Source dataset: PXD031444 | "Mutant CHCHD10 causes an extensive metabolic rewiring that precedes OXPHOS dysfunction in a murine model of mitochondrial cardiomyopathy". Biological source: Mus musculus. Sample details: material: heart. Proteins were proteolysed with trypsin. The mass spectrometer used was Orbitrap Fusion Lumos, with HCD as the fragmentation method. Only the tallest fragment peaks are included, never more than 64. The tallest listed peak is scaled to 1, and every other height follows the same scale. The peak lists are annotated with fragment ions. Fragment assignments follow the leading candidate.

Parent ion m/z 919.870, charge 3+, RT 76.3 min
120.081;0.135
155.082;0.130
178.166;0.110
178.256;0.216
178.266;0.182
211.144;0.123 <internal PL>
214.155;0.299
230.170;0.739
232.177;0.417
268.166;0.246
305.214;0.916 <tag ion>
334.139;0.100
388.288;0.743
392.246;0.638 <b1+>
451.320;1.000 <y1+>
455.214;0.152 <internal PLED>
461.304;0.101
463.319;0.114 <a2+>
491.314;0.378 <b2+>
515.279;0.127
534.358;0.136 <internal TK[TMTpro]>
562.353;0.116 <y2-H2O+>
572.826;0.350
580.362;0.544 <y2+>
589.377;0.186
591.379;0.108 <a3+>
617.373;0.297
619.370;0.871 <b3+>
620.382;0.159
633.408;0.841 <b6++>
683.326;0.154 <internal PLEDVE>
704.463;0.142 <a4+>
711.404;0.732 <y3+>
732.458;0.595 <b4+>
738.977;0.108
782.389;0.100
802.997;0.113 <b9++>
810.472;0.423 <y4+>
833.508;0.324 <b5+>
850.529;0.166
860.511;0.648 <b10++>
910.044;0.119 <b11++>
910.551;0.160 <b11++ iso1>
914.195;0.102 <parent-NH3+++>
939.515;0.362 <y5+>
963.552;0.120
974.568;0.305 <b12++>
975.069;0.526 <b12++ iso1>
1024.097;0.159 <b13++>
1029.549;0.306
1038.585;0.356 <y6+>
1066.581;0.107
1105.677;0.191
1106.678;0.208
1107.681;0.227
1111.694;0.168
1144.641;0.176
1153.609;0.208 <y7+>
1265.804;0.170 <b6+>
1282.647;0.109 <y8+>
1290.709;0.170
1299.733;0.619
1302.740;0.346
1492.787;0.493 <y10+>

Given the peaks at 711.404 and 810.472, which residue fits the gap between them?
Between the peaks lies a gap of 99.068, matching valine (V), for which the residue mass is 99.068.

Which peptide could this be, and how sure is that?
* [TMTpro]-SVQITK[TMTpro]PLEDVEVMEK[TMTpro], probability 0.99